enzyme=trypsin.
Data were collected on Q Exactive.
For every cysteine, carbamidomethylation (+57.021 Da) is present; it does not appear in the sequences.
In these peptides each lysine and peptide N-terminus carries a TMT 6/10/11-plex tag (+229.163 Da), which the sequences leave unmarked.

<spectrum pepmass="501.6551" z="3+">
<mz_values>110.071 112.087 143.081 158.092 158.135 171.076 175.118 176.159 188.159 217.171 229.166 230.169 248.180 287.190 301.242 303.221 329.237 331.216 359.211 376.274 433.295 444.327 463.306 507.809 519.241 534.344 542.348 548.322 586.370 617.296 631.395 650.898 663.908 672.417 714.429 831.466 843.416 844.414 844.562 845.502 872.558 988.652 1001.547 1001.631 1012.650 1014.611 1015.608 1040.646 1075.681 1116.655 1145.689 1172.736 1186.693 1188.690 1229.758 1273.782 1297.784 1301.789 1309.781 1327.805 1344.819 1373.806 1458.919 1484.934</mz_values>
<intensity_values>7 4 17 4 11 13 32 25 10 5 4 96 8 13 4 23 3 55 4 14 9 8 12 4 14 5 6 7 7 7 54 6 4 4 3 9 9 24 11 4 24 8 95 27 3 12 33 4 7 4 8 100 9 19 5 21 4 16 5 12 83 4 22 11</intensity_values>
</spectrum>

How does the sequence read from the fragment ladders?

From precursor m/z 501.6551 and charge 3+, the neutral mass comes to 1501.943 Da.

Here is the y series, read from the C-terminus and starting from water plus a proton (19.018):
y1 376.274: +357.256 = K(+229.16)
y2 463.306: +87.032 = S
y3 534.344: +71.038 = A
y4 631.395: +97.051 = P
y5 988.652: +357.257 = K(+229.16)
y6 1075.681: +87.029 = S
y7 1172.736: +97.055 = P
From the end of the y ladder to the whole peptide (MH+): 330.21 = T with the terminal +229.16

Reading the b ions from the N-terminus, with a proton (1.007) as the start:
b1 331.216: +330.209 = T with the terminal +229.16
b 872.558: +541.342 = an unassigned stretch
b 1040.646: +168.088 = a gap consistent with A + P
Delta (MH+ - H2O - last b): 444.29 = a gap consistent with K(+229.16) + S

Matched peptide: TPSKPASK. Calculated mass: 1501.944 Da.

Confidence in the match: 99%
Identified fragments:
376.274,y1
463.306,y2
534.344,y3
631.395,y4
988.652,y5
1075.681,y6
1172.736,y7
331.216,b1
872.558,b4
1040.646,b6
303.221,a1
844.562,a4
1012.650,a6
542.348,PSK internal
230.169,tag ion